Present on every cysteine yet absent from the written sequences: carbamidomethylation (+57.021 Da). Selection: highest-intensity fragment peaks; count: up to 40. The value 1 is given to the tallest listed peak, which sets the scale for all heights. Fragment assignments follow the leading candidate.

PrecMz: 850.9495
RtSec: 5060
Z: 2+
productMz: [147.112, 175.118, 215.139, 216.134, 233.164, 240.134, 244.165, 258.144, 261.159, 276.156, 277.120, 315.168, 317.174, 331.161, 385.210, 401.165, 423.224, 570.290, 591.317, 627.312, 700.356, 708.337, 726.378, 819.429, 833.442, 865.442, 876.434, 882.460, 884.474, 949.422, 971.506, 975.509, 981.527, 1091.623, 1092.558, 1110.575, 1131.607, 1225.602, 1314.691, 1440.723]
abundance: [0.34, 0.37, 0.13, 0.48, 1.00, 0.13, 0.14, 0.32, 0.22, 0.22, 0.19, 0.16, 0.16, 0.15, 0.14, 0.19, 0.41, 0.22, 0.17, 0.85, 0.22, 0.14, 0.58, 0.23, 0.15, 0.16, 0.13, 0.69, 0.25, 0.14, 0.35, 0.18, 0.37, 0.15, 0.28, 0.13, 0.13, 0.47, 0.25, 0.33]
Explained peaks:
147.112: y1 +K
276.156: y2 +E
423.224: y3 +F
570.290: y4 +F
627.312: y5 +G
726.378: y6 +V
882.460: y8 +GV
981.527: y9 +V
1110.575: y10 +E
1225.602: y11 +D
1440.723: y13 +SK
261.159: b2 +FI
591.317: b5 +SKD
819.429: b7 +EV
876.434: b8 +G
975.509: b9 +V
1131.607: b11 +VG
258.144: y2-H2O
865.442: y8-NH3
1092.558: y10-H2O
233.164: a2
216.134: int SK
277.120: int FE
331.161: int SKD
401.165: int DEVG
Proposed sequence: FISKDEVGVVGFFEK - 99%
Theoretical neutral mass: 1699.8821 Da
Mass error: +1.4 ppm
Bond coverage: 12 of 14
Protein: Protein disulfide-isomerase (g.28161, A0A1B6EMG6)
Position in protein: 143-157
Observed mass: 1699.884 Da
Specificity: one end was not made by the enzyme
Residues whose order the peaks leave open: F1-I2, S3-K4

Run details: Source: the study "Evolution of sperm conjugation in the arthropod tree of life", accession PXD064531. Sample conditions: organism: Cuerna striata; material: spermatostyles (pooled from several males); extract: SDS-PAGE gel slice, in-gel tryptic digest; fraction: gel slice 3. Protease for the digest: trypsin. The instrument was Orbitrap Fusion Lumos.